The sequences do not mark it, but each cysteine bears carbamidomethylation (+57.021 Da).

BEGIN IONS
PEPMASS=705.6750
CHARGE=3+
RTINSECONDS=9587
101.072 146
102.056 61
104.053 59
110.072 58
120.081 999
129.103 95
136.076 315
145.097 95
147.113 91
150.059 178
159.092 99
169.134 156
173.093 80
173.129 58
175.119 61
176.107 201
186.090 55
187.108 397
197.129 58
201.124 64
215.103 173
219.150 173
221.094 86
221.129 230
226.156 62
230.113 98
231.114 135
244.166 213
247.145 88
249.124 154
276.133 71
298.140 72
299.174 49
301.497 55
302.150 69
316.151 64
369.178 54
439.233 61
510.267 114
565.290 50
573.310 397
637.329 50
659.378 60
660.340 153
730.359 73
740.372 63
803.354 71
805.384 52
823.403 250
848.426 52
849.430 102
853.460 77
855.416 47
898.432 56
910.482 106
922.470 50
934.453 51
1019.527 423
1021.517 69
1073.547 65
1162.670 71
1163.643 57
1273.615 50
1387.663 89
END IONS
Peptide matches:
1. DVTAGETFFQPVYSPPTMK - 0.90
Elemental formula: C97H143N21O30S
Monoisotopic mass: 2114.0030 Da
Intensity explained: 66%
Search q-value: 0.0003
Observed mass: 2114.003 Da
Peak labels: imm(F) at 120.081; y9 at 1019.527; a2 at 187.108; y5 at 573.310; imm(Y) at 136.076; y7 at 823.403; int TF-CO at 221.129; b2 at 215.103; int PV-CO at 169.134; int TF at 249.124; y6 at 660.340; imm(Q) at 101.072; int TF-H2O at 231.114; y9++ at 510.267; int TAG at 230.113; y1-H2O at 129.103; int TA-CO at 145.097; y1 at 147.113; int TA at 173.093; b3-H2O at 298.140; int FQ at 276.133; b8-H2O at 803.354; int VT at 201.124; b3 at 316.151; imm(E) at 102.056; imm(M) at 104.053; int PV at 197.129; int VT-CO at 173.129; b4-H2O at 369.178; y8 at 922.470; y10-H2O++ at 565.290

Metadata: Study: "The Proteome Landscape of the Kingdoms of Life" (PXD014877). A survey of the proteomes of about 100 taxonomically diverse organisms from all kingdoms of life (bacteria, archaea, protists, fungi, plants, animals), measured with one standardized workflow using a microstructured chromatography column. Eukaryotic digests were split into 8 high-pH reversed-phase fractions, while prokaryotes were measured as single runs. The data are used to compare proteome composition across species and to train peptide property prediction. Recorded for this sample: organism: Gallus gallus; fraction: high-pH fraction 7. Protease used: trypsin. Tandem mass spectra were obtained on Q Exactive by means of HCD fragmentation.